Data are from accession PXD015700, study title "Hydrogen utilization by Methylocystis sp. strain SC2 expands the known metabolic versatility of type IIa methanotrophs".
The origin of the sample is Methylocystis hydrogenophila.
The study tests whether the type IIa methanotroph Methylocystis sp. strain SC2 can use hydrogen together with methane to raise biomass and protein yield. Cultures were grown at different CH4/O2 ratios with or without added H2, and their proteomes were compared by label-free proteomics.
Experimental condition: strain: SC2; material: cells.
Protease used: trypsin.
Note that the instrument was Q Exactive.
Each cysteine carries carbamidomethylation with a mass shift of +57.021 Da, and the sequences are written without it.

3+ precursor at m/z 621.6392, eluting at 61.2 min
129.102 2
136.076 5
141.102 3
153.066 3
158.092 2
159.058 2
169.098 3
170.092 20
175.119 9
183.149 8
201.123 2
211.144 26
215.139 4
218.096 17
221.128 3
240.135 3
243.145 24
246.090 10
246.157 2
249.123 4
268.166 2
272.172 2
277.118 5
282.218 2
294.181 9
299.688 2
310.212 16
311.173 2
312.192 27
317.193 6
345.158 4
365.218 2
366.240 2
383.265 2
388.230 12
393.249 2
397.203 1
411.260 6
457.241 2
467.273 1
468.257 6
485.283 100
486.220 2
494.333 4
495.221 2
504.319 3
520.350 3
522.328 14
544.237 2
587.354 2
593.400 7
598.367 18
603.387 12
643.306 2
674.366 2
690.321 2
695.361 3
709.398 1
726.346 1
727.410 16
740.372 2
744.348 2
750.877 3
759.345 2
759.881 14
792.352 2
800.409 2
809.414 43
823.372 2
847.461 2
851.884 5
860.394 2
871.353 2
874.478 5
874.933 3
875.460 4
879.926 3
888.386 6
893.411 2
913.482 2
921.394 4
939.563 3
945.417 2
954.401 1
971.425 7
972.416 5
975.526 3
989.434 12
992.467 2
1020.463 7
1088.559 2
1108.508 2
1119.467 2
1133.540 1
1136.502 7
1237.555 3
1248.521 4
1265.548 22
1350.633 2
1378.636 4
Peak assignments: {"175.119": "y1 +R", "246.157": "y2 +A", "317.193": "y3 +A", "388.230": "y4 +A", "485.283": "y5 +P", "243.145": "y5++", "598.367": "y6 +L", "299.688": "y6++", "727.410": "y7 +E", "874.478": "y8 +F", "975.526": "y9 +T", "695.361": "y12++ +REE", "759.881": "y13++ +E", "809.414": "y14++ +V", "874.933": "y15++ +M", "246.090": "b2 +NM", "345.158": "b3 +V", "759.345": "b6 +ERE", "888.386": "b7 +E", "989.434": "b8 +T", "495.221": "b8++", "1136.502": "b9 +F", "1265.548": "b10 +E", "1378.636": "b11 +L", "158.092": "y1-NH3", "468.257": "y5-NH3", "709.398": "y7-H2O", "750.877": "y13-H2O++", "800.409": "y14-H2O++", "871.353": "b7-NH3", "971.425": "b8-H2O", "972.416": "b8-NH3", "486.220": "b8-H2O++", "1119.467": "b9-NH3", "1248.521": "b10-NH3", "218.096": "a2", "860.394": "a7", "1108.508": "a9", "1237.555": "a10", "1350.633": "a11", "141.102": "int PA-CO", "169.098": "int PA", "183.149": "int LP-CO", "211.144": "int LP", "221.128": "int TF-CO", "240.135": "int PAA", "249.123": "int TF", "277.118": "int FE", "311.173": "int PAAA", "544.237": "int EREE"}
Possible sequences:
- NMVEREETFELPAAAR 99%
Modifications: none
Monoisotopic mass: 1861.8992 Da
Intensity explained: 68%
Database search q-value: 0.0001
Order taken from the database: R5-E6